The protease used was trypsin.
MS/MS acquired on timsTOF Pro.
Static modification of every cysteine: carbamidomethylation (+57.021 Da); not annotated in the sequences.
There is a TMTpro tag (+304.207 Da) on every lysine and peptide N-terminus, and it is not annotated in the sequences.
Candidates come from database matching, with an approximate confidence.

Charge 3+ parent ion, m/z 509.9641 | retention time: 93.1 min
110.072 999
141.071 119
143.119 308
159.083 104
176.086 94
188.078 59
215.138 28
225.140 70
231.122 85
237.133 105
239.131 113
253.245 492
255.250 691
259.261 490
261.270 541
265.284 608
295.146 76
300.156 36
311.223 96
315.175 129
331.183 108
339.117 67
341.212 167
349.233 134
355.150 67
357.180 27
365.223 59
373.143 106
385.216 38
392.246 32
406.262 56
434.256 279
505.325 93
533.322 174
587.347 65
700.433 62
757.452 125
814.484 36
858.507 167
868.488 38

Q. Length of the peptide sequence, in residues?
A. A total of 11 residues.

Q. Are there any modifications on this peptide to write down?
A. No reportable modification.

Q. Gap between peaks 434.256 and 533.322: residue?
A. The step is 99.066; valine (V) has residue mass 99.068 and matches it.

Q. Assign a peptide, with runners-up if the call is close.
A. EVHTGLGELLR (prob. 0.99)

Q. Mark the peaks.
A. 110.07 (immonium H), 300.16 (internal-LGE), 406.26 (a1), 434.26 (b1), 505.33 (a2), 533.32 (b2), 587.35 (y5), 700.43 (y6), 757.45 (y7), 858.51 (y8)

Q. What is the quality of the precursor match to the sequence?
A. By calculation the m/z is 509.9653, which means an error of -2.4 ppm.

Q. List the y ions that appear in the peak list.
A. y5, y6, y7 and y8.

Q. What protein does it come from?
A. Serpin H1 (A0A8C2N2D8), residues 105 to 115; it is shared, with other genes numbering 1.

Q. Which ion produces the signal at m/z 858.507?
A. The peak at m/z 858.507 is assigned to y8, which represents the last 8 residues (TGLGELLR), charge 1+.